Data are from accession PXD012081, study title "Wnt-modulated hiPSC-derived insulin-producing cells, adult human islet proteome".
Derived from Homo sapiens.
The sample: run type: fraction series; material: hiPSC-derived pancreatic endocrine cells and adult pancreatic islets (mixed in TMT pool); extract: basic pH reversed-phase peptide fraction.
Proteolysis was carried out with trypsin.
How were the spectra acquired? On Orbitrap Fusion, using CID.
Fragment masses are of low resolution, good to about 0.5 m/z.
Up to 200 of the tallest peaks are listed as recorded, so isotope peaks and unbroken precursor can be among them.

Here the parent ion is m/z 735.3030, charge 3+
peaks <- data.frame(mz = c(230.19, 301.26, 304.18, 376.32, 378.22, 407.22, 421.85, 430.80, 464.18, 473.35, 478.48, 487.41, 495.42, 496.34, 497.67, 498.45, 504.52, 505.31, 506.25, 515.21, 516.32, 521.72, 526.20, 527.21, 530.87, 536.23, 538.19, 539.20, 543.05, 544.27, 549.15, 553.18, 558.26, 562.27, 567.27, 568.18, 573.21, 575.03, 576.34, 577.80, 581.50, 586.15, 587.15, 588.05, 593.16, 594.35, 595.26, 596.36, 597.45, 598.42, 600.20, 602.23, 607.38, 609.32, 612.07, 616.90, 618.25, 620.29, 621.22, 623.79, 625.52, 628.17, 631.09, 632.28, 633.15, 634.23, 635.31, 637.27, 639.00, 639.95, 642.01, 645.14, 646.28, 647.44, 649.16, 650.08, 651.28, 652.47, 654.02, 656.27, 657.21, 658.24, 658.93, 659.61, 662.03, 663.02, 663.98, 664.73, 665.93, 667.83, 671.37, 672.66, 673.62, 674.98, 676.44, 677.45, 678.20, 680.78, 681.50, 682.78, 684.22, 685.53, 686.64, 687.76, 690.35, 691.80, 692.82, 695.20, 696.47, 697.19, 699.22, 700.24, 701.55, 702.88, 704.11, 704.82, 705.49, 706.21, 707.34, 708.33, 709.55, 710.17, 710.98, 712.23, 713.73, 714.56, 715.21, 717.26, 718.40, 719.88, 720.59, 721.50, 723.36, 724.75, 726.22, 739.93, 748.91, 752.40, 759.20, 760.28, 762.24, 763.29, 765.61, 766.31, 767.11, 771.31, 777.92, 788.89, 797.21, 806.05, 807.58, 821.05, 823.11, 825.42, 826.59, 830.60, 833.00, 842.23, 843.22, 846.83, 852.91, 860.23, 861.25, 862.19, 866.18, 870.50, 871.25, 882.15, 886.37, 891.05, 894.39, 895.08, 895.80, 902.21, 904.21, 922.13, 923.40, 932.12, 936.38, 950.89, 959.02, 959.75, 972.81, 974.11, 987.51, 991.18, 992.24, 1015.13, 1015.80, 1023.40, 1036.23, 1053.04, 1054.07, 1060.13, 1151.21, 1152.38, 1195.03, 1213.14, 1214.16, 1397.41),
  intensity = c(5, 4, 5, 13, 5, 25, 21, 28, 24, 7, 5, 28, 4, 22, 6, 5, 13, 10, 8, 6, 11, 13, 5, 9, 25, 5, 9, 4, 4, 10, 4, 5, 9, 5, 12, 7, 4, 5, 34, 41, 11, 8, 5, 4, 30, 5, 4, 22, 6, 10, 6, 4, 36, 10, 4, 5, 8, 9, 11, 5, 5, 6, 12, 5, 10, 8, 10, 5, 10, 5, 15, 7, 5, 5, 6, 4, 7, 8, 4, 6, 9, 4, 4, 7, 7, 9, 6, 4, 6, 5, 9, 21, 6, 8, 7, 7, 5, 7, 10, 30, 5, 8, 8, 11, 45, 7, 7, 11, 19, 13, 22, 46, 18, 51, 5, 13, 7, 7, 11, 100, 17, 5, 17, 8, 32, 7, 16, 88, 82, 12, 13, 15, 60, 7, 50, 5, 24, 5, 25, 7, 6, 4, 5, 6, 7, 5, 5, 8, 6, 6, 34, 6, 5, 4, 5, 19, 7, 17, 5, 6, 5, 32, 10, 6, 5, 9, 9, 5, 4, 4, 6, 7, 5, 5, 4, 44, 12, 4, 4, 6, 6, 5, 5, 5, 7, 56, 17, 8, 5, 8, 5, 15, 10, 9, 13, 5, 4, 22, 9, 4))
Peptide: (+229.16)-ASQDQTMC(+57.02)MDVDEC(+57.02)ER
Probability: 0.99
Molecular formula: C81[13C]4H139N24[15N]O35S4
Calculated monoisotopic mass: 2202.8853 Da
Error: +0.9 ppm
Intensity explained: 30%
Backbone bonds with an ion: 12 of 15
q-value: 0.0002
Taxon: Homo sapiens
Observed mass: 2202.887 Da
Order not shown by the fragments: A1-Q3, E15-R16
Ion assignments: 708.33 [y5]; 723.36 [y11++]; 991.18 [b7]; 690.35 [b10-H2O++]; 922.13 [y7]; 607.38 [y9++]; 576.34 [b8++]; 860.23 [b6]; 593.16 [y4]; 759.20 [b5]; 748.91 [b11++]; 464.18 [y3]; 699.22 [b10++]; 1213.14 [y9]; 672.66 [y10++]; 842.23 [b6-H2O]; 992.24 [b7 isotope]; 642.01 [b9++]; 1151.21 [b8]; 631.09 [b4]; 567.27 [b8-H2O++]; 516.32 [b3]; 861.25 [b6 isotope]; 527.21 [y8++]; 1214.16 [y9 isotope]; 760.28 [b5 isotope]; 304.18 [y2]; 632.28 [b4 isotope]; 594.35 [y4 isotope]; 843.22 [b6-H2O isotope]; 1152.38 [b8 isotope]; 1397.41 [b10]